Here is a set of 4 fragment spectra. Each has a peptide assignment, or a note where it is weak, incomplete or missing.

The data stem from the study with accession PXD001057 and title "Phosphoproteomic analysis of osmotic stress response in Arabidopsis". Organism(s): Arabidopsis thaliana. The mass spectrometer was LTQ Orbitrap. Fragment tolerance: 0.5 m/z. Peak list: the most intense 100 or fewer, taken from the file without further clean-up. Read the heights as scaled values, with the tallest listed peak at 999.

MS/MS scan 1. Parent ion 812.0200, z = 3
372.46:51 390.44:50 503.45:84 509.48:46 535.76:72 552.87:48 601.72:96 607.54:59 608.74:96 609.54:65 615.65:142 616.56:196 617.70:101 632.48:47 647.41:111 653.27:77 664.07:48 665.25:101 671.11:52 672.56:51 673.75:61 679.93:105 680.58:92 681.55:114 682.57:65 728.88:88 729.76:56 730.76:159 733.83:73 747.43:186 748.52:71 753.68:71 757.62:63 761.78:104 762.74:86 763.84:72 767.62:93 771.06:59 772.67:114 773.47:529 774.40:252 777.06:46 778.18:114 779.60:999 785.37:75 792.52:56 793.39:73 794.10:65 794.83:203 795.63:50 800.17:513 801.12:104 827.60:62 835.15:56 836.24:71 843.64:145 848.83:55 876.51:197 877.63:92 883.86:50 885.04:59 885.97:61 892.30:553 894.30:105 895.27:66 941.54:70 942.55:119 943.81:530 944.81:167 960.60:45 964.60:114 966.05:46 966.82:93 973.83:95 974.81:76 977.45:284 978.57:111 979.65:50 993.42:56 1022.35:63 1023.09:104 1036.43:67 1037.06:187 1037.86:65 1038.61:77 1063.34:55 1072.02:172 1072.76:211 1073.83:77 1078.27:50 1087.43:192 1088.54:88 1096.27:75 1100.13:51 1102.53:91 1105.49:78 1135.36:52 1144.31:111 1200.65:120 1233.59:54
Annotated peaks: none made
Sequences that fit: no confident match
Precursor neutral mass: 2433.038 Da

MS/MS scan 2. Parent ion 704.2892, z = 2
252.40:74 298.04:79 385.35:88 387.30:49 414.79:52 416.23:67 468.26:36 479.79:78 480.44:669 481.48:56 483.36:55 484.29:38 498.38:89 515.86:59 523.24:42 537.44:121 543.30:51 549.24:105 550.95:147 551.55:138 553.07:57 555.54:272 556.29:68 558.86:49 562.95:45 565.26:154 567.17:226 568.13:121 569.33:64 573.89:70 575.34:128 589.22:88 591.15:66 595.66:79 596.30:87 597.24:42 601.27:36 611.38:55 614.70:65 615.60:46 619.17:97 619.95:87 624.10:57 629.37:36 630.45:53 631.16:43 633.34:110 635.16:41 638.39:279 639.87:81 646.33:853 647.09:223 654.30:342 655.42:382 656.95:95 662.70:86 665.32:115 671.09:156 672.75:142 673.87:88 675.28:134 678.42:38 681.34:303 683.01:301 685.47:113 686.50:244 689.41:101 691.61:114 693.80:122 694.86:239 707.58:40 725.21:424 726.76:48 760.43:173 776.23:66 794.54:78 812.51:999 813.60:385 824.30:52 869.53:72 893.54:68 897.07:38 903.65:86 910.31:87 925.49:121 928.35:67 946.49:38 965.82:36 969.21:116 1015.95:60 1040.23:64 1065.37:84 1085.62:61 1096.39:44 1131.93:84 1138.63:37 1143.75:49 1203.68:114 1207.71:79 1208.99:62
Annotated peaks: 480.44 (y4), 551.55 (y5), 638.39 (y6), 725.21 (y7), 812.51 (y8), 925.49 (y9), 483.36 (b4), 596.30 (b5), 928.35 (b9), 794.54 (y8-H2O), 385.35 (b4-H3PO4), 498.38 (b5-H3PO4), 665.32 (b6-H2O), 910.31 (b9-H2O), 655.42 (parent-H3PO4(2+)), 481.48 (y4 iso1), 597.24 (b5 iso1), 813.60 (y8 iso1)
Sequences that fit:
  LS(ph)SDLSSSAGM(ox)EK (55%)
  LSS(ph)DLSSSAGM(ox)EK (45%)
Precursor neutral mass: 1406.564 Da

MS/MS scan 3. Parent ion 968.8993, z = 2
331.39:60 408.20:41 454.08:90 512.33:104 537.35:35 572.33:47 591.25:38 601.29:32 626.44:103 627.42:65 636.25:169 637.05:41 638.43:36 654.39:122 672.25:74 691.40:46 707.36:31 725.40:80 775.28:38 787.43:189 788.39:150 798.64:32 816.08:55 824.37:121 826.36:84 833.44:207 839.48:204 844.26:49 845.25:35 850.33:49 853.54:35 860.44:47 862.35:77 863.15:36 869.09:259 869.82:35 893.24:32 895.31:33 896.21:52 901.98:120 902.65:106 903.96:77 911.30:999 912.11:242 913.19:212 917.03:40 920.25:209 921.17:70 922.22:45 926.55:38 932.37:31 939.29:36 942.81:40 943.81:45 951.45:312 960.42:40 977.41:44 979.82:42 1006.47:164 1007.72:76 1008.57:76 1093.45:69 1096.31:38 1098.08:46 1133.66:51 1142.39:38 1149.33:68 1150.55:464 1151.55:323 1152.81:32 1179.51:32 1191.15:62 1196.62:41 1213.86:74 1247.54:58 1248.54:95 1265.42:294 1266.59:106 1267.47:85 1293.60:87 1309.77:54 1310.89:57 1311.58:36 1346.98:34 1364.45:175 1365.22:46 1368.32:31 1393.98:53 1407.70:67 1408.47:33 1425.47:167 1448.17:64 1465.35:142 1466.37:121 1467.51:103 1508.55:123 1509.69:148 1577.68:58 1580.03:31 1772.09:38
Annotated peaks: 512.33 (y4), 626.44 (y5), 725.40 (y6), 839.48 (y7), 926.55 (y8), 1093.45 (y9), 1150.55 (y10), 1265.42 (y11), 1364.45 (y12), 1465.35 (y13), 833.44 (y15(2+)), 869.09 (y16(2+)), 672.25 (b7), 787.43 (b8), 844.26 (b9), 1311.58 (b13), 1425.47 (b14), 707.36 (y6-H2O), 1247.54 (y11-H2O), 824.37 (y15-H2O(2+)), 454.08 (b5-H2O), 654.39 (b7-H2O), 826.36 (b9-H2O), 1293.60 (b13-H2O), 1407.70 (b14-H2O), 1508.55 (b15-H3PO4), 920.25 (parent-H3PO4(2+)), 1151.55 (y10 iso1), 1466.37 (y13 iso1)
Sequences that fit:
  TVAAETVN(deam)GS(ph)SNVNT(ph)PSK (35%)
  TVAAETVN(deam)GSS(ph)NVNT(ph)PSK (30%)
  TVAAETVN(deam)GS(ph)SNVNTPS(ph)K (15%)
  TVAAETVN(deam)GSS(ph)NVNTPS(ph)K (15%)
Precursor neutral mass: 1935.784 Da

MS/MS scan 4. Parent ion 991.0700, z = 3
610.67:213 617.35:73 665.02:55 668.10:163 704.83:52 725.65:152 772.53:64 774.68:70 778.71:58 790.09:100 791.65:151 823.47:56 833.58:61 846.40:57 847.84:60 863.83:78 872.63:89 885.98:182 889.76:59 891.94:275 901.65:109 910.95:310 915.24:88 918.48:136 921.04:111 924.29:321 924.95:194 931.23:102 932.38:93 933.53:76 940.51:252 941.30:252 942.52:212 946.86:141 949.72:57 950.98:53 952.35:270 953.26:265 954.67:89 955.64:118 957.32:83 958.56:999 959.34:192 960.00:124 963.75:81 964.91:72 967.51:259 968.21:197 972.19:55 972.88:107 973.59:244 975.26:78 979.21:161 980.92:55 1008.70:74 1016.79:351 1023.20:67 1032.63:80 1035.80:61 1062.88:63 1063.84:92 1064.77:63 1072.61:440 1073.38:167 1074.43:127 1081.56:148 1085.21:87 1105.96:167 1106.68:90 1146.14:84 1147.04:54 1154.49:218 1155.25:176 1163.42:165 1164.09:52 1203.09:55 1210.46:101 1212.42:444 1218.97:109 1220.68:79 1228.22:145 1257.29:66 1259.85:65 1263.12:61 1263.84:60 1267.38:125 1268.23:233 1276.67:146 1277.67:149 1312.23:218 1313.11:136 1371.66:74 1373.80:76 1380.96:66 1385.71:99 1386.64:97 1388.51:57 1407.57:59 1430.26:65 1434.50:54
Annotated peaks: 617.35 (y6), 1163.42 (y11), 1220.68 (y12), 847.84 (y16(2+)), 960.00 (y18(2+)), 1016.79 (y19(2+)), 1081.56 (y20(2+)), 1212.42 (y22(2+)), 924.29 (y25(3+)), 910.95 (y18-H3PO4(2+)), 1032.63 (y20-H3PO4(2+)), 1072.61 (y20-H2O(2+)), 1228.22 (y23-H3PO4(2+)), 958.56 (parent-H3PO4(3+))
Sequences that fit:
  LSFAEDFENGS(ph)DEDDGEN(deam)KSSGTGNLR (90%)
  LSFAEDFEN(deam)GS(ph)DEDDGENKSSGTGNLR (5%)
Calculated monoisotopic mass: 2970.1676 Da | Bonds covered: 9 of 26 | Precursor neutral mass: 2970.188 Da